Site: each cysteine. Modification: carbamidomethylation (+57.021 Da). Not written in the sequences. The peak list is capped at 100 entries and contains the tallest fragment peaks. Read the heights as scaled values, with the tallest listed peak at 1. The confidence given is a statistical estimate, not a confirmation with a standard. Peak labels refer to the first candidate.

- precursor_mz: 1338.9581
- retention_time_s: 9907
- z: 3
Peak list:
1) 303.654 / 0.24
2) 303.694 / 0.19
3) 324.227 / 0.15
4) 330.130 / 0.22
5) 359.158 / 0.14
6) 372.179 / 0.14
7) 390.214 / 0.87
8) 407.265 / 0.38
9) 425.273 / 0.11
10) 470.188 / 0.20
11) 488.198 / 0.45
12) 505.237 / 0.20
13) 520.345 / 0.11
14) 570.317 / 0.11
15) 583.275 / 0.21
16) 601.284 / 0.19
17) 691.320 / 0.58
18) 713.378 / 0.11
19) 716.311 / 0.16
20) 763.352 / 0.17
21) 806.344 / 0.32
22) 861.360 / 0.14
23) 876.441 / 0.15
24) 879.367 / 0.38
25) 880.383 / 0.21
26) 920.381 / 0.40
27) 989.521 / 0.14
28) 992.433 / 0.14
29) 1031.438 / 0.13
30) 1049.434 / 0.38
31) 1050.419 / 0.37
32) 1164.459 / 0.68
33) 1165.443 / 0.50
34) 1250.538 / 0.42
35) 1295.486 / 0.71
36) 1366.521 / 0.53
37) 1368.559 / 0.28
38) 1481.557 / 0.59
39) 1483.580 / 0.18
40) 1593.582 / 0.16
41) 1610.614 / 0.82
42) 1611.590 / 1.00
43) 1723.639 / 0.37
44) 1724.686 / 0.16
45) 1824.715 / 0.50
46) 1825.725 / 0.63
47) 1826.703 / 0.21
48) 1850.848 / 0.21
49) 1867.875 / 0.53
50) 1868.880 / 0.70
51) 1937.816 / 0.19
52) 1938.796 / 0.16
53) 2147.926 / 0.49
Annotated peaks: internal-PII 324.227, internal-AEQ(deam) 330.130, b(4) 359.158, y(3) 390.214, internal-PIIT 425.273, b(5)-H2O 470.188, b(5) 488.198, y(4) 505.237, b(6)-H2O 583.275, b(6) 601.284, y(5) 691.320, b(7) 716.311, y(6) 806.344, b(8)-H2O 861.360, b(8) 879.367, y(7) 920.381, y(8)-H2O 1031.438, y(8) 1049.434, y(9) 1164.459, b(11) 1250.538, y(10) 1295.486, y(11) 1366.521, y(12) 1481.557, y(13)-NH3 1593.582, y(13) 1610.614, y(15) 1824.715, y(15) isotope 1825.725, b(16)-NH3 1850.848, b(16) 1867.875, b(16) isotope 1868.880, y(16) 1937.816, y(18) 2147.926
Ranked matches:
1. SAAEQ(deam)IDYIEELVNKYPIITIEDAMDENDWDGWK [98%]
Chemical formula: C179H264N40O63S | Theoretical neutral mass: 4013.8405 Da | Backbone bonds with an ion: 20 of 33 | Protein match: Enolase (eno, Q8DTS9) | Taxon: Streptococcus mutans | Neutral mass: 4013.852 Da

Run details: Species sampled: Streptococcus mutans serotype C. Streptococcus mutans wild type and deletion mutants of sortase A and the 4'-phosphopantetheinyl transferase Sfp were compared. These runs are the proteomes of cytoplasmic membrane preparations from each strain. The design tests how the gene deletions change the membrane proteome. Sample conditions: material: cytoplasmic membrane; medium: Terleckyj defined medium; genotype: wild type. The sample was digested using trypsin. MS instrument: Q Exactive HF.